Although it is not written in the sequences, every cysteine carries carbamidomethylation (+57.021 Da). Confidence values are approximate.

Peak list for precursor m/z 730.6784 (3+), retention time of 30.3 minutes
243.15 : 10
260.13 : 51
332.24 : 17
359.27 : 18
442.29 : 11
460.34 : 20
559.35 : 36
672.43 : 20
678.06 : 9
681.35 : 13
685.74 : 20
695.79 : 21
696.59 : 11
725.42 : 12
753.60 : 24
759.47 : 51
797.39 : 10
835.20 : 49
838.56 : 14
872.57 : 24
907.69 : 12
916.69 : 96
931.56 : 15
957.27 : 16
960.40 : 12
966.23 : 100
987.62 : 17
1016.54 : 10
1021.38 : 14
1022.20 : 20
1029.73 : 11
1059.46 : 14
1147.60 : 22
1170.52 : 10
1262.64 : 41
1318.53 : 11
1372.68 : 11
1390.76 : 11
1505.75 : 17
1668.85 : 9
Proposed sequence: MQVYYDKDCDLSIVQGQK (confidence 0.99)
Modified residues: only the fixed ones | Molecular formula: C94H148N24O32S2 | Error: +0.0 ppm | Share of listed intensity explained: 77% | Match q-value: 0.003 | Neutral mass: 2189.013 Da | Residues whose order the peaks leave open: M1-Q2, G16-K18
Labelled peaks:
243.15,b2-NH3
260.13,b2
332.24,y3
359.27,b3
442.29,y4-H2O
460.34,y4
559.35,y5
672.43,y6
695.79,y12 2+
753.60,y13 2+
759.47,y7
835.20,y14 2+
872.57,y8
907.69,y15-H2O 2+
916.69,y15 2+
966.23,y16 2+
987.62,y9
1147.60,y10
1262.64,y11
1318.53,b10
1372.68,y12-H2O
1390.76,y12
1505.75,y13
1668.85,y14

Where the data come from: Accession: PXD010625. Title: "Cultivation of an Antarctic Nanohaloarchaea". The study cultivates the Antarctic nanohaloarchaeon Candidatus Nanohaloarchaeum antarcticus and shows it depends on the haloarchaeal host Halorubrum lacusprofundi. Proteomics of an enrichment co-culture rich in the nanohaloarchaeon assessed its metabolic pathways and the very large SPEARE protein. Protein from one culture was separated by gel electrophoresis into molecular-weight slices, and each slice was analysed. Sample conditions: run type: fraction series; organism: Candidatus Nanohaloarchaeum antarcticus with Halorubrum lacusprofundi (enrichment co-culture); material: cells (whole cell protein extract); extract: SDS-PAGE gel slice, in-gel trypsin digest; fraction: gel slice below 52 kDa. Digested with trypsin. These spectra were measured on Orbitrap Fusion Lumos. Fragment masses are of low resolution, good to about 0.5 m/z.